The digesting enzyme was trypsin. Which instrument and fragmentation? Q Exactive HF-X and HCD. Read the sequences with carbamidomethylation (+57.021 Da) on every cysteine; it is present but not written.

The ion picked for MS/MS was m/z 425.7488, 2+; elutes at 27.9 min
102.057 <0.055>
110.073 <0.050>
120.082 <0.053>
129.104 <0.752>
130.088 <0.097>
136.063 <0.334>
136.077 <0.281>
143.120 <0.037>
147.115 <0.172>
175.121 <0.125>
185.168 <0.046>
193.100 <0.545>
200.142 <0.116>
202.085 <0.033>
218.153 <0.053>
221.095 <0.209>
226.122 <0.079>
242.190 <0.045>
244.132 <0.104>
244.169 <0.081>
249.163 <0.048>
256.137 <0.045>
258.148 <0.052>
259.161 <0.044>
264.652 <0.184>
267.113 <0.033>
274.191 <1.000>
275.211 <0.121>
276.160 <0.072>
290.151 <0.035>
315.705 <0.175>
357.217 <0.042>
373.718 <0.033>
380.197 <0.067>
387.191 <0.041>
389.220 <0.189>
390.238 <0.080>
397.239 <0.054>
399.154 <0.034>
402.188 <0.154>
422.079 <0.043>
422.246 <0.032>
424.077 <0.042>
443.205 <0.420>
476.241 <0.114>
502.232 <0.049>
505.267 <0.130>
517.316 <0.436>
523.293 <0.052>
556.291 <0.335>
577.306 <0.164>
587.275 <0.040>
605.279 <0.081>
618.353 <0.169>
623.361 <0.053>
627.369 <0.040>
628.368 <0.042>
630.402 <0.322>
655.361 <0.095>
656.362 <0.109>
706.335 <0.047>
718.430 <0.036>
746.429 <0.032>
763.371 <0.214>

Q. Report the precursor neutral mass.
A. Result 849.483 Da; calc: (m/z − 1.00728) × 2.

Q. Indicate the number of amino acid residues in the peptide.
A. It has 7 residues.

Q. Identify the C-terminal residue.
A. The residue is arginine (R).

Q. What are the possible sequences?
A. GYIKDVR (99%)

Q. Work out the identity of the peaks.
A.
- y2, 274.19
- a2, 193.10
- y4, 517.32
- y5, 630.40
- imm(Y), 136.08
- b2, 221.10
- y3, 389.22
- y5²⁺, 315.71
- b5, 577.31
- y1, 175.12
- y6²⁺, 397.24
- y4²⁺, 259.16
- internal IKD, 357.22
Likely also present: GRNDLVIDDKK [z=3] - y1 147.12, y2 275.21, y3 390.24, b4 443.21, y4 505.27, b5 556.29, y5 618.35, b6 655.36